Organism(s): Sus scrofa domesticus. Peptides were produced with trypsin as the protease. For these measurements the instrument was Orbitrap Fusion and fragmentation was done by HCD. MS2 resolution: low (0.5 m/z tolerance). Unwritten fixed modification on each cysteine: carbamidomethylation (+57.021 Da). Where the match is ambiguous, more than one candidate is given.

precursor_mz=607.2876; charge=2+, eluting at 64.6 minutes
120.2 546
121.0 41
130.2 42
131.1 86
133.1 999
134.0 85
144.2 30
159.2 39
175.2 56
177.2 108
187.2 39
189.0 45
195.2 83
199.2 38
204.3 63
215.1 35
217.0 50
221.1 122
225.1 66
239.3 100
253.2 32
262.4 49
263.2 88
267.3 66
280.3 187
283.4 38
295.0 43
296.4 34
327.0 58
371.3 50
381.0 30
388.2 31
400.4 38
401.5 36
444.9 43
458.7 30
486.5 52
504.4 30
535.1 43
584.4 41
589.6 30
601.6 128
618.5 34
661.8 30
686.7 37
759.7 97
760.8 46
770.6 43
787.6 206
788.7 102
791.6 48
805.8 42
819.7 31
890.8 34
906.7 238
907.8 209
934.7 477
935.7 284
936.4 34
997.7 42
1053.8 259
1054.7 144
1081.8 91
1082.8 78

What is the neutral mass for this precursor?
The calculation (m/z − 1.00728) × 2 returns 1212.561 Da.

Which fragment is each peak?
ion	m/z
imm F	120.2
y1	133.1
b2-H2O	199.2
y2-H2O	262.4
y2-NH3	263.2
y2	280.3
b4	486.5
b5-NH3	584.4
b5	601.6
a6	759.7
b6-NH3	770.6
b6	787.6
b6 M+1	788.7
a7	906.7
b7	934.7
b7 M+1	935.7
y7	997.7
a8	1053.8
b8	1081.8
b8 M+1	1082.8

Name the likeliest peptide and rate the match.
DTIRDWFFN (high, 99%)

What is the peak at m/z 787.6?
m/z 787.6 represents b6, namely the first 6 residues (DTIRDW), charge 1+.

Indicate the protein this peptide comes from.
Glutamyl aminopeptidase (ENPEP, Q95334), residues 934 to 942; the same sequence is also encoded elsewhere (other genes: 2).

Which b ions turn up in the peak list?
b4, b5, b6, b7 and b8.